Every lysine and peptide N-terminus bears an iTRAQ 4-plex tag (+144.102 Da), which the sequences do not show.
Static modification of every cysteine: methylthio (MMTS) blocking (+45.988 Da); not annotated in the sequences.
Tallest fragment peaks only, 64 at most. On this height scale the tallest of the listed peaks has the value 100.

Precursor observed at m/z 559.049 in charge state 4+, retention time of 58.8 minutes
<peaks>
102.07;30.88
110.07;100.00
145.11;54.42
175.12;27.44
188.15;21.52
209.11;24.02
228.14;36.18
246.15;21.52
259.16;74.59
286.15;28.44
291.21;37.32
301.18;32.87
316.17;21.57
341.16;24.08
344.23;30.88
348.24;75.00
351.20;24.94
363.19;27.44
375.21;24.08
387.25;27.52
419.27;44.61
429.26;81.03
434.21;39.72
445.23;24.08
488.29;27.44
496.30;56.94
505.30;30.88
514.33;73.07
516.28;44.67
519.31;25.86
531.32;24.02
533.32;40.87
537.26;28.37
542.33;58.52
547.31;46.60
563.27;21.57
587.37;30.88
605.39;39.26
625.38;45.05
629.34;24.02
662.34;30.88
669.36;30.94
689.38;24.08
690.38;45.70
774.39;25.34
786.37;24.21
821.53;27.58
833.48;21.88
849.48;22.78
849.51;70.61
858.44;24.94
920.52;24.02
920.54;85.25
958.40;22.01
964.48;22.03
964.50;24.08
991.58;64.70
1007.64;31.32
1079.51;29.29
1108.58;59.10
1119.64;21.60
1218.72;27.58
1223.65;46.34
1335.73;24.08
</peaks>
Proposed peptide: NIGIM(+15.99)AHIDAGKTTTTER 90%
PTMs: oxidation on M5 | Chemical formula: C88[13C]6H161N27[15N]2O31S | Calculated monoisotopic mass: 2232.1776 Da | Intensity explained: 16% | Source protein: Elongation factor G (fusA, B5ELX6) | Location: 12-29 | Organism: Acidithiobacillus ferrooxidans | Stretches of unproven order: N1-G3, I4-M5, A6-I8, D9-E17
Interpreted peaks:
<peaks>
102.07;30.88 "?"
110.07;100.00 "Imm-H"
145.11;54.42 "whole tag"
175.12;27.44 "y1"
188.15;21.52 "?"
209.11;24.02 "?"
228.14;36.18 "?"
246.15;21.52 "?"
259.16;74.59 "?"
286.15;28.44 "y2-H2O"
291.21;37.32 "?"
301.18;32.87 "?"
316.17;21.57 "?"
341.16;24.08 "?"
344.23;30.88 "?"
348.24;75.00 "?"
351.20;24.94 "?"
363.19;27.44 "?"
375.21;24.08 "?"
387.25;27.52 "?"
419.27;44.61 "?"
429.26;81.03 "b3"
434.21;39.72 "?"
445.23;24.08 "?"
488.29;27.44 "?"
496.30;56.94 "?"
505.30;30.88 "?"
514.33;73.07 "?"
516.28;44.67 "?"
519.31;25.86 "?"
531.32;24.02 "?"
533.32;40.87 "?"
537.26;28.37 "?"
542.33;58.52 "?"
547.31;46.60 "?"
563.27;21.57 "?"
587.37;30.88 "?"
605.39;39.26 "?"
625.38;45.05 "?"
629.34;24.02 "?"
662.34;30.88 "?"
669.36;30.94 "?"
689.38;24.08 "b5"
690.38;45.70 "?"
774.39;25.34 "?"
786.37;24.21 "?"
821.53;27.58 "?"
833.48;21.88 "b7-CH4SO"
849.48;22.78 "?"
849.51;70.61 "?"
858.44;24.94 "?"
920.52;24.02 "?"
920.54;85.25 "?"
958.40;22.01 "?"
964.48;22.03 "?"
964.50;24.08 "?"
991.58;64.70 "?"
1007.64;31.32 "?"
1079.51;29.29 "?"
1108.58;59.10 "?"
1119.64;21.60 "?"
1218.72;27.58 "?"
1223.65;46.34 "y10"
1335.73;24.08 "?"
</peaks>

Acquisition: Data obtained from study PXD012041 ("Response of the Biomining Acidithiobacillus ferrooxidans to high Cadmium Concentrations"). Taxon: Acidithiobacillus ferrooxidans ATCC 53993. Recorded for this sample: strain: ATCC 53993; material: cells; itraq mix: control (114), adapted to 100 mM CdSO4 (115), 60 min shock in 75 mM CdSO4 (116). Enzyme: trypsin. The mass spectrometer was TripleTOF 5600.